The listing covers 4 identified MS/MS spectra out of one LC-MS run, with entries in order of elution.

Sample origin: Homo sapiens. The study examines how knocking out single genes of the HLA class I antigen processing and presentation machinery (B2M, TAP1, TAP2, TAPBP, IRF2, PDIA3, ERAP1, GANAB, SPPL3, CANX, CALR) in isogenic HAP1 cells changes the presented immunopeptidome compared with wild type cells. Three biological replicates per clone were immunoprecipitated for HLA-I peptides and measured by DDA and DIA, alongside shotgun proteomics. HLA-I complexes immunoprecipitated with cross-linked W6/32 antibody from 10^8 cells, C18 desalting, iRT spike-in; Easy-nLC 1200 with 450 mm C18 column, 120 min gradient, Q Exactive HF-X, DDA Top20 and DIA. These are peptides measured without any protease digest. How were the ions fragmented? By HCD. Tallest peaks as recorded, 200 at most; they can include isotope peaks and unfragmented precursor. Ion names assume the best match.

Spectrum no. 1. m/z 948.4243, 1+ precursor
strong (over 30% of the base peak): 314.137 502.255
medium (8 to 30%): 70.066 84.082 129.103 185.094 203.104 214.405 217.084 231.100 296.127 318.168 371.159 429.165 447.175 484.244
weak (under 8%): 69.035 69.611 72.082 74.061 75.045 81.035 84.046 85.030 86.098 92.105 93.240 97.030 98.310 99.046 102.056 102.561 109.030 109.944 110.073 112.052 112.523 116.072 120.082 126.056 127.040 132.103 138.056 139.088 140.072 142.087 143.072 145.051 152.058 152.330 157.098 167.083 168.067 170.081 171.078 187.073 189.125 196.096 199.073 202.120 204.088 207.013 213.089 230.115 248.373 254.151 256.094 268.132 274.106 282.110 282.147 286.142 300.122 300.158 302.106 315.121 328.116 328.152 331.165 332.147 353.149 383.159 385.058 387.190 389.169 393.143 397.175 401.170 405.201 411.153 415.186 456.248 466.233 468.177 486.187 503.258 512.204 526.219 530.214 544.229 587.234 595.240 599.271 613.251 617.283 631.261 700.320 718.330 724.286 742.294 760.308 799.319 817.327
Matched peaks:
  70.066 immonium P
  74.061 a1+
  84.046 immonium E-H2O
  86.098 immonium L/I
  102.056 immonium E
  132.103 y1+
  157.098 internal PS-CO
  167.083 internal PS-H2O
  185.094 internal PS
  187.073 internal EG
  189.125 y2+
  199.073 internal TD-H2O
  203.104 a2+
  213.089 internal DP
  217.084 internal TD
  231.100 b2+
  256.094 internal SEG-H2O
  274.106 internal SEG
  282.110 internal DPS-H2O
  296.127 internal TDP-H2O
  300.122 internal DPS
  300.158 y3-H2O+
  314.137 internal TDP
  318.168 y3+
  332.147 b3+
  371.159 internal PSEG
  387.190 y4-H2O+
  401.170 internal TDPS
  405.201 y4+
  429.165 b4-H2O+
  447.175 b4+
  484.244 y5-H2O+
  502.255 y5+
  503.258 y5+ M+1
  526.219 b5-H2O+
  544.229 b5+
  599.271 y6-H2O+
  613.251 b6-H2O+
  617.283 y6+
  631.261 b6+
  700.320 y7-H2O+
  718.330 y7+
  742.294 b7-H2O+
  760.308 b7+
  799.319 b8-H2O+
  817.327 b8+
Candidate: TETDPSEGL 0.99
Neutral mass: 947.417 Da

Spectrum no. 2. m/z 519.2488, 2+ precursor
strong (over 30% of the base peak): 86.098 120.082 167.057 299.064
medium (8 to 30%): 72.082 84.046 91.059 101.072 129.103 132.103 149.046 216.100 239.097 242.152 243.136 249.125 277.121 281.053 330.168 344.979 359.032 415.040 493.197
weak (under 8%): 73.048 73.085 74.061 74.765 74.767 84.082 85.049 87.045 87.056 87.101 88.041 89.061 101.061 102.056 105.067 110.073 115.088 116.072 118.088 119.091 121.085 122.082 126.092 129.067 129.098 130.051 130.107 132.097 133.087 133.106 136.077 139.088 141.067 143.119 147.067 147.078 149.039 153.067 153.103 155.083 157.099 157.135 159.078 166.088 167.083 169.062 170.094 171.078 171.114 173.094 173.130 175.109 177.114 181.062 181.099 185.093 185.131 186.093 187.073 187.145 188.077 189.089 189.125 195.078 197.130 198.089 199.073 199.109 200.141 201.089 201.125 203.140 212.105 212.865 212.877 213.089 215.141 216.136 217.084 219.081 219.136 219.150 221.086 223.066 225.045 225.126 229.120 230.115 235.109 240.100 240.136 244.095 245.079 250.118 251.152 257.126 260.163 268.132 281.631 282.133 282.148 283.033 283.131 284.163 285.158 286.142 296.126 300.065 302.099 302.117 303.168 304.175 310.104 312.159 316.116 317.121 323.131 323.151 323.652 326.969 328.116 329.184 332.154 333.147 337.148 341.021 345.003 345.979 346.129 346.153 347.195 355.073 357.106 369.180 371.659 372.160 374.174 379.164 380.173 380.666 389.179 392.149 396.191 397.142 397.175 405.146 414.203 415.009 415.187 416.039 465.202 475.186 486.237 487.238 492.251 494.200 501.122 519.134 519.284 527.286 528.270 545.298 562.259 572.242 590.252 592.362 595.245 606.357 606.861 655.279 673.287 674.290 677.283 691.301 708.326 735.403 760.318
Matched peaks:
  74.061 immonium T
  84.046 immonium E-H2O
  85.049 immonium E-H2O M+1
  86.098 immonium L/I
  87.101 immonium L/I M+1
  88.041 immonium D
  101.072 immonium Q
  102.056 immonium E
  120.082 immonium F
  121.085 immonium F M+1
  132.103 y1+
  133.106 y1+ M+1
  242.152 y2-H2O+
  243.136 y2-NH3+
  249.125 a2+
  260.163 y2+
  268.132 internal PTS-H2O
  277.121 b2+
  286.142 internal PTS
  328.116 internal EDT-H2O
  329.184 y3-H2O+
  330.168 y3-NH3+
  346.129 internal EDT
  347.195 y3+
  392.149 b3+
  414.203 internal PTSQ
  415.187 internal DTPT
  465.202 a4+
  475.186 b4-H2O+
  493.197 b4+
  494.200 b4+ M+1
  527.286 y5-H2O+
  528.270 y5-NH3+
  545.298 y5+
  562.259 a5+
  572.242 b5-H2O+
  590.252 b5+
  673.287 b6-H2O+
  674.290 b6-H2O+ M+1
  691.301 b6+
  760.318 b7-H2O+
Candidate: FEDTPTSQL 0.99
Neutral mass: 1036.483 Da

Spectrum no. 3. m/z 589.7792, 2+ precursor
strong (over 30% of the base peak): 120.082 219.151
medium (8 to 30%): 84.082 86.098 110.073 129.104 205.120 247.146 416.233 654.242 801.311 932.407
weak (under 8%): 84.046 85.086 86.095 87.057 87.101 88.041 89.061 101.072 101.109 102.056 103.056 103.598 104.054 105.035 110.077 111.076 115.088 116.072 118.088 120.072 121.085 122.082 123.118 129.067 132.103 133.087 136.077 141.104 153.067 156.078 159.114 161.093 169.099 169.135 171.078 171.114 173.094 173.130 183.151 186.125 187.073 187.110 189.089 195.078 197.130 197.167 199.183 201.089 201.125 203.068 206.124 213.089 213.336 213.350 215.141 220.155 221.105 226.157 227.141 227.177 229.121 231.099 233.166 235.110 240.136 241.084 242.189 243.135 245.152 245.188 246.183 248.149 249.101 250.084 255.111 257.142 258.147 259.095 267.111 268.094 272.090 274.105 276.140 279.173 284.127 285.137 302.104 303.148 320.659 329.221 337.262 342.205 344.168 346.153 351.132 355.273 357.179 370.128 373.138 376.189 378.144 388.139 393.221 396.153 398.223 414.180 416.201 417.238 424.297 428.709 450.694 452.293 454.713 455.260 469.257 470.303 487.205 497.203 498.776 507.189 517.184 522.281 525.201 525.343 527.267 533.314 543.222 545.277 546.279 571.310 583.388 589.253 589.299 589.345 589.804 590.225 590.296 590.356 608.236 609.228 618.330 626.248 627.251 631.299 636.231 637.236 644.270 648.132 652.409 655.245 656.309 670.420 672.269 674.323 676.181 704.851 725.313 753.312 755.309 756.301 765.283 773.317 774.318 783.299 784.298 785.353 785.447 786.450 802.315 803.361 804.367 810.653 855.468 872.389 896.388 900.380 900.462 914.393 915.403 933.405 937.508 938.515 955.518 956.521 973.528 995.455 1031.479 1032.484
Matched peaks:
  84.046 immonium E-H2O
  86.098 immonium L/I
  87.101 immonium L/I M+1
  102.056 immonium E
  110.073 immonium H
  111.076 immonium H M+1
  120.082 immonium F
  121.085 immonium F M+1
  132.103 y1+
  201.125 internal VE-CO
  219.151 a2+
  220.155 a2+ M+1
  229.121 internal VE
  231.099 internal EE-CO
  241.084 internal EE-H2O
  247.146 b2+
  248.149 b2+ M+1
  249.101 internal EH-H2O
  257.142 internal HF-CO
  258.147 internal HF-CO M+1
  259.095 internal EE
  267.111 internal EH
  279.173 y2+
  285.137 internal HF
  370.128 internal EEE-H2O
  376.189 b3+
  378.144 internal EEH-H2O
  388.139 internal EEE
  396.153 internal EEH
  398.223 y3-H2O+
  414.180 internal EHF
  416.233 y3+
  417.238 y3+ M+1
  450.694 b7++
  487.205 internal VEEE
  517.184 internal EEEE
  525.201 internal EEEH
  527.267 y4-H2O+
  543.222 internal EEHF
  545.277 y4+
  546.279 y4+ M+1
  656.309 y5-H2O+
  674.323 y5+
  785.353 y6-H2O+
  803.361 y6+
  804.367 y6+ M+1
  872.389 a7+
  900.380 b7+
  914.393 y7-H2O+
  915.403 y7-H2O+ M+1
  932.407 y7+
  933.405 y7+ M+1
  1031.479 y8+
  1032.484 y8+ M+1
Candidate: FVEEEEHFL 0.99
Neutral mass: 1177.544 Da
Further peaks fit a co-eluting peptide: KLLDLSDSTSV (2+), giving y1+ 118.088, y2+ 205.120, b2+ 242.189, b3+ 355.273, b4+ 470.303, b5+ 583.388, b6+ 670.420, b7+ 785.447, b9+ 973.528

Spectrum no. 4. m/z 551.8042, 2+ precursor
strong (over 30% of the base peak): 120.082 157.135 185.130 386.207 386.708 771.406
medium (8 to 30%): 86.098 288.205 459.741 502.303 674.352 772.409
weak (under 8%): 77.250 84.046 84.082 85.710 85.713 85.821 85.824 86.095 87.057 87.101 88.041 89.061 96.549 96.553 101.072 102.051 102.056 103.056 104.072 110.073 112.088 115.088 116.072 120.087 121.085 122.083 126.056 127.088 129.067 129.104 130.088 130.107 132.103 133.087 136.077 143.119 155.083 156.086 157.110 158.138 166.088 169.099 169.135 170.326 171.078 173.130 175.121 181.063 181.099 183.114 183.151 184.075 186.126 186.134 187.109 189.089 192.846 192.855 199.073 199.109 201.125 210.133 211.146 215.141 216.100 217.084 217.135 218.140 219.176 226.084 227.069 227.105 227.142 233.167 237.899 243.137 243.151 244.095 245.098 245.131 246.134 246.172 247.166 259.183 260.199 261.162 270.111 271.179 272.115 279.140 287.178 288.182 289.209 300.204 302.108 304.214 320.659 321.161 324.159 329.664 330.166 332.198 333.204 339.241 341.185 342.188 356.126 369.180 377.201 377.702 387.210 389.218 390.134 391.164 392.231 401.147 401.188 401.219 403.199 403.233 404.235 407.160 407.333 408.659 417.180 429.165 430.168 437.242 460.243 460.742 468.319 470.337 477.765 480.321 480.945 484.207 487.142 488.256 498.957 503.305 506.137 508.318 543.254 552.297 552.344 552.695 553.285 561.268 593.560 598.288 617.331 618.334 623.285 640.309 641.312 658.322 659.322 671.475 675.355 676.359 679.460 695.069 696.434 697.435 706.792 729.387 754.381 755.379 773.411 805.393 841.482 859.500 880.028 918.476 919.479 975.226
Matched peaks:
  86.098 immonium L/I
  87.101 immonium L/I M+1
  88.041 immonium D
  112.088 immonium R-NH3
  120.082 immonium F
  121.085 immonium F M+1
  127.088 internal PG-CO
  132.103 y1+
  155.083 internal PG
  156.086 internal PG M+1
  157.135 a2+
  158.138 a2+ M+1
  185.130 b2+
  186.134 b2+ M+1
  217.135 internal FP-CO
  218.140 internal FP-CO M+1
  233.167 internal LF-CO
  245.131 internal FP
  246.134 internal FP M+1
  261.162 internal LF
  270.111 internal PGD
  271.179 y2-NH3+
  288.205 y2+
  289.209 y2+ M+1
  332.198 b3+
  333.204 b3+ M+1
  369.180 internal PGDV
  377.201 y7-H2O++
  377.702 y7-H2O++ M+1
  386.207 y7++
  386.708 y7++ M+1
  387.210 y7++ M+2
  403.233 y3+
  404.235 y3+ M+1
  417.180 internal FPGD
  459.741 y8++
  460.243 y8++ M+1
  460.742 y8++ M+2
  484.207 internal PGDVD
  502.303 y4+
  503.305 y4+ M+1
  617.331 y5+
  618.334 y5+ M+1
  640.309 internal PGDVDR
  641.312 internal PGDVDR M+1
  674.352 y6+
  675.355 y6+ M+1
  676.359 y6+ M+2
  754.381 y7-NH3+
  755.379 y7-NH3+ M+1
  771.406 y7+
  772.409 y7+ M+1
  773.411 y7+ M+2
  918.476 y8+
  919.479 y8+ M+1
Candidate: ALFPGDVDRL 0.99
Neutral mass: 1101.594 Da